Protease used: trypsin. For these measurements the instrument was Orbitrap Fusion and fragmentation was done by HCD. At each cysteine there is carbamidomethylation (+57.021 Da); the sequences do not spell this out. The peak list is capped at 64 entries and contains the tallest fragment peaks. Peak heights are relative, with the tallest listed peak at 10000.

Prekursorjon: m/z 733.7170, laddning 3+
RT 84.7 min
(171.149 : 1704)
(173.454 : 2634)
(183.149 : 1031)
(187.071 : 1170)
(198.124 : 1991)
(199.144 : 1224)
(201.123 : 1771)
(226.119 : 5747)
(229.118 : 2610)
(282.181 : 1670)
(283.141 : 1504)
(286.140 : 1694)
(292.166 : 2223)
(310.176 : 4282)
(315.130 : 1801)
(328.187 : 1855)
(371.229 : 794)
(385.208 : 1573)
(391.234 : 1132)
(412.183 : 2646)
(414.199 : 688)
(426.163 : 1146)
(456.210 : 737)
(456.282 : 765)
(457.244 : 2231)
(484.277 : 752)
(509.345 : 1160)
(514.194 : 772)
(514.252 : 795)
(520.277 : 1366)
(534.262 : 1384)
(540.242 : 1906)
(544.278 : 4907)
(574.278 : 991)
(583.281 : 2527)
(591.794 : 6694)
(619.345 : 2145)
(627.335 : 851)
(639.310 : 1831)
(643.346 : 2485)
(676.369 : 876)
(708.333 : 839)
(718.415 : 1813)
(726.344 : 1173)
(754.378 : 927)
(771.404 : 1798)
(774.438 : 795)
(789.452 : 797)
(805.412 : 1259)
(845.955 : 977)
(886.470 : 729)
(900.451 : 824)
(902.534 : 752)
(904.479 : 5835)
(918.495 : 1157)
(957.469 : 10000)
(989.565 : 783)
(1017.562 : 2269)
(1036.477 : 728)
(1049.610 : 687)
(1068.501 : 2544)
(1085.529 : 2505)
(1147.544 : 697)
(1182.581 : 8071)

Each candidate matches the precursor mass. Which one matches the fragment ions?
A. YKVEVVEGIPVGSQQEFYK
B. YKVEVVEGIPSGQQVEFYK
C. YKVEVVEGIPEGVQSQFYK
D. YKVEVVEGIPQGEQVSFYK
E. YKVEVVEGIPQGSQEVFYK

YKVEVVEGIPQGEQVSFYK, candidate D. Matched b and y ion counts: 12 for A, 12 for B, 12 for C, 17 for D and 14 for E.

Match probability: 99%
Assignments: 310.18 (y2 +YK) | 457.24 (y3 +F) | 544.28 (y4 +S) | 643.35 (y5 +V) | 771.40 (y6 +Q) | 900.45 (y7 +E) | 957.47 (y8 +G) | 1085.53 (y9 +Q) | 1182.58 (y10 +P) | 591.79 (y10++) | 292.17 (b2 +YK) | 391.23 (b3 +V) | 520.28 (b4 +E) | 619.35 (b5 +V) | 718.42 (b6 +V) | 904.48 (b8 +EG) | 1017.56 (b9 +I) | 754.38 (y6-NH3) | 1068.50 (y9-NH3) | 534.26 (y9-H2O++) | 583.28 (y10-NH3++) | 886.47 (b8-H2O) | 989.57 (a9) | 171.15 (int VV-CO) | 187.07 (int EG) | 198.12 (int PQ-CO) | 199.14 (int VV) | 201.12 (int VE-CO) | 226.12 (int PQ) | 229.12 (int VE) | 283.14 (int PQG) | 286.14 (int VEG) | 315.13 (int QGE) | 328.19 (int VEV) | 385.21 (int VVEG) | 412.18 (int PQGE) | 414.20 (int GEQV) | 456.28 (int KVEV) | 540.24 (int PQGEQ) | 639.31 (int PQGEQV)